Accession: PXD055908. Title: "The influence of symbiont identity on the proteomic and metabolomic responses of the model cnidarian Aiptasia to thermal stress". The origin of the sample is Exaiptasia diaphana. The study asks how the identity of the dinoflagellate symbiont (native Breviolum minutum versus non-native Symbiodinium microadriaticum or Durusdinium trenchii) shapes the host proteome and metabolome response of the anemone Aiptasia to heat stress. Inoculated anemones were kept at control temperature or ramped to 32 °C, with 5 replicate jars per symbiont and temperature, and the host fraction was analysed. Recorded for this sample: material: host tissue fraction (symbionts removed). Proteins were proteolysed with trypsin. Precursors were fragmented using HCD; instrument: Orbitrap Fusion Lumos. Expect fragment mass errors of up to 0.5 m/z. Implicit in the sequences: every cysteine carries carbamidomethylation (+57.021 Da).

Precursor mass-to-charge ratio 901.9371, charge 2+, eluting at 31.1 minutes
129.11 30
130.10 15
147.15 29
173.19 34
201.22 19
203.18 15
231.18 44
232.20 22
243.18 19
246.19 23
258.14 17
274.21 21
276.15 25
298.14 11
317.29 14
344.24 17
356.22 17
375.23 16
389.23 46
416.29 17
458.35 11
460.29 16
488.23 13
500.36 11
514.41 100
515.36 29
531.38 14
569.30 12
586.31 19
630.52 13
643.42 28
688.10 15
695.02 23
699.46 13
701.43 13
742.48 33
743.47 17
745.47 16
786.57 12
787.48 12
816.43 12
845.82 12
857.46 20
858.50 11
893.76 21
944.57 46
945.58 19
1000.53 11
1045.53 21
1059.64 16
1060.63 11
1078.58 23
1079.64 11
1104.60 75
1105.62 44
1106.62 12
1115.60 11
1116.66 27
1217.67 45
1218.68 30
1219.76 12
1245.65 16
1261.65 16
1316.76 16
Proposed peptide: TEINQLCSDVEPGKGR 99%
PTMs: only the fixed ones | Elemental formula: C73H123N23O28S | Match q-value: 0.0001 | Species: Exaiptasia diaphana | Measured neutral mass: 1801.860 Da | Order not shown by the fragments: T1-E2, P12-K14, G15-R16
Identified fragments: y2 = 232.20, y5 = 514.41, y6 = 643.42, y7 = 742.48, y8 = 857.46, y9 = 944.57, y10 = 1104.60, y11 = 1217.67, b2 = 231.18, b3 = 344.24, b4 = 458.35, b5 = 586.31, b6 = 699.46, b5-NH3 = 569.30, a2 = 203.18, a11 = 1261.65, y5 M+1 = 515.36, y7 M+1 = 743.47, y8 M+1 = 858.50, y9 M+1 = 945.58, y10 M+1 = 1105.62, y11 M+1 = 1218.68